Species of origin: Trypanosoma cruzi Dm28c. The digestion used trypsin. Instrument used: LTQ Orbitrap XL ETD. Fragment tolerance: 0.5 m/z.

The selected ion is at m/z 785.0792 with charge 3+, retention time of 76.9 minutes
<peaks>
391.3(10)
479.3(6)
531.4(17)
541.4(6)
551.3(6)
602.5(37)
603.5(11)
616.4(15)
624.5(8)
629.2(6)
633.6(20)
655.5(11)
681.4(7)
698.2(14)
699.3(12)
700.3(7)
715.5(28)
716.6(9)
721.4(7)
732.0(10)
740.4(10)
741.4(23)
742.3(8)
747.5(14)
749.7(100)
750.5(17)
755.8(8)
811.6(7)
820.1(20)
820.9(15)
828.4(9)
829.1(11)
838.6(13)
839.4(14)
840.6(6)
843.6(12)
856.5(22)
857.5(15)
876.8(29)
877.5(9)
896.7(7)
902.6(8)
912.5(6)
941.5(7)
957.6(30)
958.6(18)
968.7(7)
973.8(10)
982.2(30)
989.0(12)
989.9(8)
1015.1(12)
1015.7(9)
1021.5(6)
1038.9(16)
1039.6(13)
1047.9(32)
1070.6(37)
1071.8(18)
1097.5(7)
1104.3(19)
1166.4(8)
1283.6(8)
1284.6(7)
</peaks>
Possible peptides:
1. NYLC[+57.0215]FSAPGSSVINQLATAVLK 0.99
Modifications: carbamidomethylation on C4
Calculated mass: 2352.2148 Da
Precursor error: +0.4 ppm
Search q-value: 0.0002
From protein: GRAM domain-containing protein (TCDM_07814, V5D9R6)
Protein positions: 164-185
Species: Trypanosoma cruzi
Observed mass: 2352.216 Da
Residues the ladder does not order: N1-L3, S6-A7, P8-S10, S11-V12, T18-V20
Labelled peaks:
- b3+, 391.3
- y9++, 479.3
- y5+, 531.4
- b4+, 551.3
- y6+, 602.5
- y6+ iso1, 603.5
- b5-NH3+, 681.4
- b5+, 698.2
- y7+, 715.5
- y7+ iso1, 716.6
- y15++, 749.7
- b14++, 755.8
- y17++ or a7+, 828.4
- b7-NH3+, 839.4
- b7-NH3+ iso1, 840.6
- y8+, 843.6
- b16++, 876.8
- y9+, 957.6
- y9+ iso1, 958.6
- y19++, 982.2
- b19-H2O++, 989.0
- y20++ or b20-H2O++, 1038.9
- b20++, 1047.9
- y10+, 1070.6
- y10+ iso1, 1071.8
- b10+, 1097.5
- b21++, 1104.3
- b11-H2O+, 1166.4
- b12+, 1283.6
- b12+ iso1, 1284.6